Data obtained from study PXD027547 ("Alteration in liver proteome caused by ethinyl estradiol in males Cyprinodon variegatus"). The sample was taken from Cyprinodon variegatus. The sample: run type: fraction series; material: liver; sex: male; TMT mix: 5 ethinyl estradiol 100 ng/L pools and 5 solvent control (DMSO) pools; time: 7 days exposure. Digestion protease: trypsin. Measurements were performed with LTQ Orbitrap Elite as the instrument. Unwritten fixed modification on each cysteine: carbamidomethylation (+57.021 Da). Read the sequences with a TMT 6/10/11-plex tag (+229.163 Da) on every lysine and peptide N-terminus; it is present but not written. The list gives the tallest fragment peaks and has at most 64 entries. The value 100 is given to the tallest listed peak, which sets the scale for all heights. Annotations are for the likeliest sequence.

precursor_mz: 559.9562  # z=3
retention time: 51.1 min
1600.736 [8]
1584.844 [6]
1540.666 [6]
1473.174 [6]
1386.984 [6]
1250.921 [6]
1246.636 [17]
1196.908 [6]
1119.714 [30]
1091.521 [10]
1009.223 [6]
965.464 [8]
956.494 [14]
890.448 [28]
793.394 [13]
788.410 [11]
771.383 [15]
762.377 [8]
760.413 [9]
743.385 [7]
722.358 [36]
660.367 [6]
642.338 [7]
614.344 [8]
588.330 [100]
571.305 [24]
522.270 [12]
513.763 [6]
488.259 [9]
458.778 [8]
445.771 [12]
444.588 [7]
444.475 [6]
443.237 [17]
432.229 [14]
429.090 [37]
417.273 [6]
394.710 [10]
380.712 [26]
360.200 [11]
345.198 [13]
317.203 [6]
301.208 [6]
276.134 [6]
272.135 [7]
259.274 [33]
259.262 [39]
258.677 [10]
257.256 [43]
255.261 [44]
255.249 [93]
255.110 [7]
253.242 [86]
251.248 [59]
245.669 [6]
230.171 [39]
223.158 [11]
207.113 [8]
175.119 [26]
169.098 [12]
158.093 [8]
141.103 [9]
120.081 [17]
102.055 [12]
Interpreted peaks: y1 +R = 175.119, y3 +AN = 360.200, y4 +Q = 488.259, y6 +SF = 722.358, y7 +A = 793.394, y8 +P = 890.448, b3 +RSD = 588.330, b5 +AE = 788.410, b5(2+) = 394.710, b6(2+) +P = 443.237, b7 +A = 956.494, b8(2+) +S = 522.270, y1-NH3 = 158.093, y2-NH3 = 272.135, b3-NH3 = 571.305, b4-NH3 = 642.338, b5-NH3 = 771.383, a5 = 760.413, E immonium = 102.055, F immonium = 120.081, cleaved tag = 230.171
Proposed peptide: RSDAEPASFQANR
Certainty: firm
Molecular formula: C67[13C]4H113N22[15N]O24
Theoretical neutral mass: 1676.8433 Da
Intensity explained: 36%
Cleavages seen: 8 of 12
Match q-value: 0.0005
Precursor neutral mass: 1676.847 Da